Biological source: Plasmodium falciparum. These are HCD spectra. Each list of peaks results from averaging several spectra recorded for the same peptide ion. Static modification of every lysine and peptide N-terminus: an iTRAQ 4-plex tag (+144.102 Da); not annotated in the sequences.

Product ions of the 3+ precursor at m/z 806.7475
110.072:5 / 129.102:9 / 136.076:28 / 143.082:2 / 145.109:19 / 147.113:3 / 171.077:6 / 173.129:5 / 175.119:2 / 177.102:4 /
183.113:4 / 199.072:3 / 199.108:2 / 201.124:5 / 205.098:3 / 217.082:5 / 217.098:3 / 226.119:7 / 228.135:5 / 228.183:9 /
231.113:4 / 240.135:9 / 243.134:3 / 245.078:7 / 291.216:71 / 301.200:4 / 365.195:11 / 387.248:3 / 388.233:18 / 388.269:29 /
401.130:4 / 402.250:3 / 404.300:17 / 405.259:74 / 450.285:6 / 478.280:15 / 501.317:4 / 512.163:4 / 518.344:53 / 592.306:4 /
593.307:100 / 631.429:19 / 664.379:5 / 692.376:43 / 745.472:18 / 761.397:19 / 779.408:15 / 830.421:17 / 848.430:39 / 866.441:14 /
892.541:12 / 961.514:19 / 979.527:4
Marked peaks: y1 +K (291.22), y2 +N (405.26), y3 +I (518.34), y4 +L (631.43), y5 +N (745.47), y6 +F (892.54), b2 +GY (365.20), b3 +L (478.28), b4 +D (593.31), b5 +V (692.38), b6 +S (779.41), b7 +S (866.44), b8 +I (979.53), y2-H2O (387.25), y2-NH3 (388.23), y3-NH3 (501.32), b6-H2O (761.40), b7-H2O (848.43), b8-H2O (961.51), a3 (450.29), a5 (664.38), int(SI-CO) (173.13), int(SI-H2O) (183.11), int(TD-H2O) (199.07), int(SI) (201.12), int(TD) (217.08), int(NL) (228.14), int(DE) (245.08), imm Y (136.08), tag ion (145.11)
Interpretation: GYLDVSSISTDDEFNLINK
Reliability: very strong
Calculated monoisotopic mass: 2417.2206 Da
Stretches of unproven order: G1-Y2, S9-E13